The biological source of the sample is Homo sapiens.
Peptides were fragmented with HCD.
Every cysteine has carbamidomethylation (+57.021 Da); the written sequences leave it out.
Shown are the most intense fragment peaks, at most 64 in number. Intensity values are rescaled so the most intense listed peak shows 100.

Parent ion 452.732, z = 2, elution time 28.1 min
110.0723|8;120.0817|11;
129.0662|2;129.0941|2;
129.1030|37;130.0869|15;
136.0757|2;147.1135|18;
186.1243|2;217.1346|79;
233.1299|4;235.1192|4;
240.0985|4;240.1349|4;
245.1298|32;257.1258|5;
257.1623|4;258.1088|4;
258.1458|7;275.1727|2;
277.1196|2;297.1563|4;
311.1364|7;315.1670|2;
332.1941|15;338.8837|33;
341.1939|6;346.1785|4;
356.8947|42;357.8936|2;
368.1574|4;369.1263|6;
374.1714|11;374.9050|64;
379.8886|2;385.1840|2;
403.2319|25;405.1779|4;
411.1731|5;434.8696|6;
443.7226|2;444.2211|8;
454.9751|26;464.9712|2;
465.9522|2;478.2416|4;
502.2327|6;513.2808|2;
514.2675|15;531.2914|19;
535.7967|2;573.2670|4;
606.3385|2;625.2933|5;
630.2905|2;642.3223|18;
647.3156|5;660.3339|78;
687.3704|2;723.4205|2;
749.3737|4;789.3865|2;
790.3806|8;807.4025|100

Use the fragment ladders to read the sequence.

The uncharged mass of the precursor at m/z 452.732 (2+) is 903.449 Da.

y ladder as read from the C-terminus, with water plus a proton (19.018) as the base:
y1 147.1135: +128.0957 = K
y2 275.1727: +128.0592 = Q
y3 332.1941: +57.0214 = G
y4 403.2319: +71.0378 = A
y5 531.2914: +128.0595 = Q
y6 660.3339: +129.0425 = E
y7 807.4025: +147.0686 = F
Remainder from the last y ion to MH+: 97.05 = P

b ladder (N-terminus first), start = proton (1.007):
b2 245.1298: +244.1225 = a gap that fits F + P, or L/I + M (order open)
b3 374.1714: +129.0416 = E
b4 502.2327: +128.0613 = Q
b5 573.2670: +71.0343 = A
b6 630.2905: +57.0235 = G
Gap between the last b ion and the whole peptide (MH+, less water): 256.16 = a gap that fits K + Q (order open)

The peptide in the match is PFEQAGQK, at 903.445 Da by calculation.

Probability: 99%
Assigned peaks: 120.0817 = immonium F, 129.0662 = AG internal, 129.1030 = y(1)-H2O, 130.0869 = y(1)-NH3, 147.1135 = y(1), 217.1346 = a(2), 240.0985 = EQ-H2O internal, 245.1298 = b(2), 257.1258 = QAG internal, 257.1623 = y(2)-H2O, 258.1088 = EQ internal, 258.1458 = y(2)-NH3, 275.1727 = y(2), 277.1196 = FE internal, 315.1670 = y(3)-NH3, 332.1941 = y(3), 346.1785 = a(3), 374.1714 = b(3), 385.1840 = QAGQ internal, 403.2319 = y(4), 405.1779 = FEQ internal, 443.7226 = p-H2O^2, 444.2211 = p-NH3^2, 502.2327 = b(4), 514.2675 = y(5)-NH3, 531.2914 = y(5), 573.2670 = b(5), 630.2905 = b(6), 642.3223 = y(6)-H2O, 660.3339 = y(6), 789.3865 = y(7)-H2O, 790.3806 = y(7)-NH3, 807.4025 = y(7)